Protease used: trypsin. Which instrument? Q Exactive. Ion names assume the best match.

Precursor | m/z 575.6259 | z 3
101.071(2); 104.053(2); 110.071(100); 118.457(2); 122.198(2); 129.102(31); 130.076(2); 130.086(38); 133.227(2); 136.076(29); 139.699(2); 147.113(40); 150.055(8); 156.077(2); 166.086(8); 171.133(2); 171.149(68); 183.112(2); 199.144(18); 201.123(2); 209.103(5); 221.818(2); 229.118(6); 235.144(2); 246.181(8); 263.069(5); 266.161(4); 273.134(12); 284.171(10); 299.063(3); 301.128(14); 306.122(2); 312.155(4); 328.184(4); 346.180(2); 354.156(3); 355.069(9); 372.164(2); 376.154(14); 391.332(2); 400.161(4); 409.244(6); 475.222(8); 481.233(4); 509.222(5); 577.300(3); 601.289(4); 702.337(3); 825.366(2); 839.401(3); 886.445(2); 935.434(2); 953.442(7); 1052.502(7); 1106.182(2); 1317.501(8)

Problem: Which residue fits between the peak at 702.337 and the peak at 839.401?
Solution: The distance between the peaks is 137.064, which fits the residue mass of histidine (H), 137.059.

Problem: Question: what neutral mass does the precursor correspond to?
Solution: 1723.856 Da, obtained as 3 × (m/z − 1.00728).

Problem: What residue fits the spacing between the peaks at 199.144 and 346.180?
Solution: The match is methionine (M) with oxidation: gap 147.036, residue mass 147.035.

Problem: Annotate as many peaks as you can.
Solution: 147.11 -> y1 +K, 284.17 -> y2 +H, 601.29 -> y5 +STE, 702.34 -> y6 +T, 839.40 -> y7 +H, 953.44 -> y8 +N, 1052.50 -> y9 +V, 199.14 -> b2 +VV, 346.18 -> b3 +M(ox), 129.10 -> y1-H2O, 130.09 -> y1-NH3, 266.16 -> y2-H2O, 935.43 -> y8-H2O, 171.15 -> a2, 201.12 -> DL-CO internal, 229.12 -> DL internal, 263.07 -> M(ox)D internal, 328.18 -> DLV internal, 376.15 -> M(ox)DL internal, 475.22 -> VM(ox)DL internal, 104.05 -> imm. M, 110.07 -> imm. H

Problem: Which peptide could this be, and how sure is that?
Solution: VVM(ox)DLVVNHTSTEHK
Assignment confidence: 99%

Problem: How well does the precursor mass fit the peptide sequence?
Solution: m/z calculated: 575.6260. Resulting error: -0.3 ppm.

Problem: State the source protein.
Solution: Trehalose-6-phosphate hydrolase (treA, P39795), residues 98 to 112.

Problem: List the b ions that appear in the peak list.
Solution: b2 and b3.

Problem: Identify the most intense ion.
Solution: The signal at m/z 110.071 corresponds to imm. H, namely the immonium ion of histidine.